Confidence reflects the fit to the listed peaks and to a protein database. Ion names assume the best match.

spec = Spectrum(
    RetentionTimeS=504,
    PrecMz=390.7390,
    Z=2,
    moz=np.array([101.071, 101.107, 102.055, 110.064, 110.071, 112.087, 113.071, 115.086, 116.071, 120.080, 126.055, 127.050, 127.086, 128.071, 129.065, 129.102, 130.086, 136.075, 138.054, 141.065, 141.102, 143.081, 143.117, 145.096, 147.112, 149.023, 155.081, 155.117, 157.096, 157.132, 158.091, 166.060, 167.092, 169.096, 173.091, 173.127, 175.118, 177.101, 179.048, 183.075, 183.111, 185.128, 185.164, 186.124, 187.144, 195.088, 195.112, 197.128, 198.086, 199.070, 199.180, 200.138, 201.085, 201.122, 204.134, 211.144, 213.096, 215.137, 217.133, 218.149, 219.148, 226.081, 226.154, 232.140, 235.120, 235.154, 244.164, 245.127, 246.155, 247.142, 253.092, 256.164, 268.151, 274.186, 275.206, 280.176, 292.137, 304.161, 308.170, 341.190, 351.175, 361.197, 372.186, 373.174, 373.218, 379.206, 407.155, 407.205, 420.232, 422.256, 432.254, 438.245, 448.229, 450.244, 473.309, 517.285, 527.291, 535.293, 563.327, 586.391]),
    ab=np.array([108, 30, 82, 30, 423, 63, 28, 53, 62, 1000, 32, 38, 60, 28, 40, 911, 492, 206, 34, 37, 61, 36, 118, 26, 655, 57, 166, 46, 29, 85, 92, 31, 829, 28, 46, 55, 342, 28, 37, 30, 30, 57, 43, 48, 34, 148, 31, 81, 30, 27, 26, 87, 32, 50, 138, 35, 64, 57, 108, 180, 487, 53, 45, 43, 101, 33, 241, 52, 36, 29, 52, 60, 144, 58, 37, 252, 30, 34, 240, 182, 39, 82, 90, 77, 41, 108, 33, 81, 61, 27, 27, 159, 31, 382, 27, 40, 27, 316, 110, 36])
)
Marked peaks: y1-H2O at 129.102 | a1 at 167.092 | y1 at 147.112 | y1-NH3 at 130.086 | imm(H) at 110.071 | b4 at 450.244 | a2 at 280.176 | b2 at 308.170 | y2 at 218.149 | b1 at 195.088 | b5 at 563.327 | b3 at 379.206 | y2-H2O at 200.138 | b3-H2O at 361.197 | int. IAA at 256.164 | y2-NH3 at 201.122 | y6 at 586.391 | imm(K) at 101.107 | y5 at 473.309
Proposed sequence: [+57.0215]-HIAAIAK
Estimated probability: 60%
Alternative assignments: H[+57.0215]IAAIAK (prob. 30%)

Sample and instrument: Protease: trypsin. MS instrument: Q Exactive HF | fragmentation: HCD.